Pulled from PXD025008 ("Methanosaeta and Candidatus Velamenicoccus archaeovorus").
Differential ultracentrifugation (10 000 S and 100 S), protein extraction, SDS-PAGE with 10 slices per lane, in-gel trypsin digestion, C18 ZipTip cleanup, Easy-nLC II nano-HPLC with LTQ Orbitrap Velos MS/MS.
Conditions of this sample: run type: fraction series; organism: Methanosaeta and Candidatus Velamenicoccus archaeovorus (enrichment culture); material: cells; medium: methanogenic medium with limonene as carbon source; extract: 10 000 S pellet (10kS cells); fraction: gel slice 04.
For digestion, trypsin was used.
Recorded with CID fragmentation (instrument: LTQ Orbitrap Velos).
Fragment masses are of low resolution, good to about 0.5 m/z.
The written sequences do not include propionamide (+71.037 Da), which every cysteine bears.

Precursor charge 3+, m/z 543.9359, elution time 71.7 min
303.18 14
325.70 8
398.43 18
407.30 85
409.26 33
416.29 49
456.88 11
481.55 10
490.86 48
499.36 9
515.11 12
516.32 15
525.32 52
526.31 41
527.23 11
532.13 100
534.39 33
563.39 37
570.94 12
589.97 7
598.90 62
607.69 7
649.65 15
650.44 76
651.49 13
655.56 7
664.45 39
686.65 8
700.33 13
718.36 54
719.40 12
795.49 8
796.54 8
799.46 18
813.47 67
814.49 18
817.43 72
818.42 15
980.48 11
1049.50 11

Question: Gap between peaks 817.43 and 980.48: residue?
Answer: Gap 163.05: tyrosine (Y), residue mass 163.06.

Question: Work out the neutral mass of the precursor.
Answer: The value is 1628.786 Da, the product of (m/z − 1.00728) and 3.

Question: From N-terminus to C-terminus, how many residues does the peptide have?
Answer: It contains 13 residues.

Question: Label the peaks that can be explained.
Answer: y2 at 303.18 | y3 at 416.29 | y4 at 563.39 | y5 at 650.44 | y5(2+) at 325.70 | y6 at 813.47 | y6(2+) at 407.30 | y7(2+) at 456.88 | y11(2+) at 686.65 | b6 at 718.36 | b7 at 817.43 | b7(2+) at 409.26 | b8 at 980.48 | b8(2+) at 490.86 | b9(2+) at 534.39 | b10(2+) at 607.69 | b11(2+) at 664.45 | y6-18 at 795.49 | y9-18(2+) at 570.94 | b6-18 at 700.33 | b7-18 at 799.46 | b9-18 at 1049.50 | b9-18(2+) at 525.32 | b10-18(2+) at 598.90 | b11-18(2+) at 655.56 | y6-18(2+) or y3-18 at 398.43 | y5 13C at 651.49 | b6 13C at 719.40 | y6 13C at 814.49 | b7 13C at 818.42

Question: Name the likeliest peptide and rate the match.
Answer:
1. QETLDMVYSFIQR (secure, 99%)

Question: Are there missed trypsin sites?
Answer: None were missed.